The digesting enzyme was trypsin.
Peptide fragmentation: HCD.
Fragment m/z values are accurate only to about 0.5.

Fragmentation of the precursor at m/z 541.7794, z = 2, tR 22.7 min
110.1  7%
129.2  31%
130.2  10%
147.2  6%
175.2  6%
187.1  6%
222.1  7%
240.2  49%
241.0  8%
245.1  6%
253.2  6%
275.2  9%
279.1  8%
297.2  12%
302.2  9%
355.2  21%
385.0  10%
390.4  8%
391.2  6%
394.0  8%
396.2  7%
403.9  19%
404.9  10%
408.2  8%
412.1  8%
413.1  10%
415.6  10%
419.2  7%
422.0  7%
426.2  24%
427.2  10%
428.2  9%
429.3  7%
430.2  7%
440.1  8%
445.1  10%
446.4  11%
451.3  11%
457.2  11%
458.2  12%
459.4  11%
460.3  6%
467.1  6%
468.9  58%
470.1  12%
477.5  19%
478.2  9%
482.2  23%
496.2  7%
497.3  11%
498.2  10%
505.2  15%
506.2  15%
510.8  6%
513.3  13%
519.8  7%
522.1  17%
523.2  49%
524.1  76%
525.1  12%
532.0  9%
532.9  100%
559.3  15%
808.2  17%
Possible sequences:
* HDRDHFKK (0.95)
Modified residues: none | Elemental formula: C47H71N17O13 | Mass error: +2.3 ppm | Bonds covered: 5 of 7 | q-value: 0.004 | Residues whose order the peaks leave open: H1-D2, R3-D4
Peak annotations:
532.9 precursor-H2O(2+)
524.1 b4
468.9 b7(2+)
129.2 y1-H2O or y2-H2O(2+)
808.2 b6
559.3 y4
525.1 b4 13C
415.6 y6(2+)
275.2 y2
496.2 a4
422.0 y3
253.2 b2
147.2 y1